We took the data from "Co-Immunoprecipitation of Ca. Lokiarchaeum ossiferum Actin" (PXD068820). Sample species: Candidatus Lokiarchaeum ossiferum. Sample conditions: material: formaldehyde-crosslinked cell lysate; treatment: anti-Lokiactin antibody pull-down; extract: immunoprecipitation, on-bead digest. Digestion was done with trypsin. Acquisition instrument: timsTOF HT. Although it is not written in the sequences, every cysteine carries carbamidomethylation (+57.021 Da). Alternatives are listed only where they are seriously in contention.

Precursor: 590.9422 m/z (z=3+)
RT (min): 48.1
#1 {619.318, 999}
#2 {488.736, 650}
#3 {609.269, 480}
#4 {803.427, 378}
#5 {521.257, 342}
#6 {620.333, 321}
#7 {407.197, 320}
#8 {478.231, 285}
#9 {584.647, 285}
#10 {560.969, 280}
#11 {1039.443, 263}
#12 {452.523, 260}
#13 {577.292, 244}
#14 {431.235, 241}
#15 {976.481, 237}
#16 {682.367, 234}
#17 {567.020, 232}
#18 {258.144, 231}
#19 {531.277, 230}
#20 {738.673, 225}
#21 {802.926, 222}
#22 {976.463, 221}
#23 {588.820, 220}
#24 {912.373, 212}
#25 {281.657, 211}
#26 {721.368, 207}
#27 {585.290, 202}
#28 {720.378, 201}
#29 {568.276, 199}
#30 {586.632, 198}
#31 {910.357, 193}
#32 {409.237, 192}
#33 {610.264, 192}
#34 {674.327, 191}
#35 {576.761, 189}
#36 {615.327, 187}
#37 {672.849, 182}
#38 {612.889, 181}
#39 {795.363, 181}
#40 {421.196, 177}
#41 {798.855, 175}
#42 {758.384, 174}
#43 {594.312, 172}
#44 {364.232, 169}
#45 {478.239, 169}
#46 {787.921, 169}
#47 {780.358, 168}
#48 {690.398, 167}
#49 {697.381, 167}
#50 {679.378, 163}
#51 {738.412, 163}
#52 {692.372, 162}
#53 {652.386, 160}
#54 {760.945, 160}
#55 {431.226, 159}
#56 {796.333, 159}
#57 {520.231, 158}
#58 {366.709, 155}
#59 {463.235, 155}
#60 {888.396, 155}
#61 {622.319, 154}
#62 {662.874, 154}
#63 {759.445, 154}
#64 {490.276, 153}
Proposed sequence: PVEHGVIEDWMAMEK
Certainty: almost certain
Chemical formula: C78H119N19O24S2; Monoisotopic mass: 1769.8117 Da; Mass error: -3.9 ppm; Explained intensity: 30%; Bond coverage: 8 of 14; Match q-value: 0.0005; Protein match: Actin, cytoplasmic 2 (NEF87_003313, A0ABY6HUK8); Position in protein: 73-87; Residues the ladder does not order: P1-H4, G5-V6, M13-K15
Peak labels: b6 619.318 | b9++ 488.736 | y5 609.269 | y3 407.197 | y4 478.231 | y8 1039.443 | b9 976.481 | y2-H2O 258.144 | y9++ 576.761 | y6 795.363 | b8++ 431.226 | b7++ 366.709 | b4 463.235